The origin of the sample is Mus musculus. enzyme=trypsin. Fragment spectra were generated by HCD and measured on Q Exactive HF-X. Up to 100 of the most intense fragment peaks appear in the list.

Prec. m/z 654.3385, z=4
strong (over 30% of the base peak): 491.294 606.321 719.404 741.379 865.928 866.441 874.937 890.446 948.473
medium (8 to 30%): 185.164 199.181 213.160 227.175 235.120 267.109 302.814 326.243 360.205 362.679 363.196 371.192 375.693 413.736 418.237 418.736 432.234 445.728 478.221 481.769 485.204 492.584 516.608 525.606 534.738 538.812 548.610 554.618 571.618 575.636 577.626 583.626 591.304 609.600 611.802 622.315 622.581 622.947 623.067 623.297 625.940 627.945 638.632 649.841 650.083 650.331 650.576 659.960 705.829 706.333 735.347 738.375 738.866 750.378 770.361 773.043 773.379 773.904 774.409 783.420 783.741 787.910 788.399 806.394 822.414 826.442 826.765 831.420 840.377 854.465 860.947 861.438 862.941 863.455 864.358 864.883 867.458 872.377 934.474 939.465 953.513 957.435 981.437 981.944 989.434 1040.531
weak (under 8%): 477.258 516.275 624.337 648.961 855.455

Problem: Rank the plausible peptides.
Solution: {"HEARPLADLRDNSVSSFLDSTRK": "99%"}

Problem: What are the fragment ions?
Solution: {"b2": 267.109, "y6²⁺": 360.205, "b8²⁺": 445.728, "y8²⁺": 477.258, "y4": 491.294, "b13³⁺": 492.584, "b14³⁺": 525.606, "b15³⁺": 554.618, "y15³⁺": 575.636, "b16³⁺": 583.626, "b5": 591.304, "y5": 606.321, "precursor-H2O⁴⁺": 649.841, "precursor-NH3⁴⁺": 650.083, "precursor-NH3⁴⁺ iso1": 650.331, "precursor-NH3⁴⁺ iso2": 650.576, "y6": 719.404, "b13²⁺": 738.375, "y21³⁺": 783.420, "b14²⁺": 787.910, "b15-H2O²⁺": 822.414, "y22³⁺": 826.442, "b15²⁺": 831.420, "y15²⁺": 862.941, "b16-H2O²⁺": 865.928, "b16²⁺": 874.937, "b8": 890.446, "b17-H2O²⁺": 939.465, "b17²⁺": 948.473, "y8": 953.513, "y9": 1040.531}

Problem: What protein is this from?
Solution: Protein PML (Pml, Q60953), residues 166 to 188.

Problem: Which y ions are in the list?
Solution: y4, y5, y6, y8, y9, y15, y21 and y22.